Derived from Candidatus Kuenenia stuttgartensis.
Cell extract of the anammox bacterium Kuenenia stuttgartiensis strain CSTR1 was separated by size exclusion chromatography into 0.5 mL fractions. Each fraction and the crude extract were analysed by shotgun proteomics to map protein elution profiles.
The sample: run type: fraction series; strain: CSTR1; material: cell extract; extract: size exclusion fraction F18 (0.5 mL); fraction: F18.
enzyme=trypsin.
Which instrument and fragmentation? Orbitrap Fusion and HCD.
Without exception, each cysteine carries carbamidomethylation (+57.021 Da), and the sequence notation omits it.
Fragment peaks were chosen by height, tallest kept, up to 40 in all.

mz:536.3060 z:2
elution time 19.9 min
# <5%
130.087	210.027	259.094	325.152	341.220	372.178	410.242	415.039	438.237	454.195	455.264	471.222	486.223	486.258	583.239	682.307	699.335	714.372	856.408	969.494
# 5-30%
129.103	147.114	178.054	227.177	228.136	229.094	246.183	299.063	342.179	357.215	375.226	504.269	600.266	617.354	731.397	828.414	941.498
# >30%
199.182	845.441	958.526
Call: ILNNIEEVK (confident, 99%)
Elemental formula: C47H82N12O16 | Theoretical neutral mass: 1070.5972 Da | Precursor error: +0.3 ppm | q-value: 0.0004 | Precursor neutral mass: 1070.597 Da
Fragment ions:
  845.441 y7+
  199.182 a2+
  958.526 y8+
  227.177 b2+
  731.397 y6+
  504.269 y4+
  828.414 y7-NH3+
  617.354 y5+
  342.179 int(LNN)
  246.183 y2+
  229.094 int(NN)
  147.114 y1+
  375.226 y3+
  357.215 y3-H2O+
  228.136 int(LN)
  941.498 y8-NH3+
  129.103 y1-H2O+
  471.222 int(NNIE)
  486.258 y4-H2O+
  372.178 int(IEE)
  130.087 y1-NH3+
  486.223 int(NIEE)
  455.264 b4+
  341.220 b3+
  259.094 int(EE)
  438.237 b4-NH3+
  714.372 y6-NH3+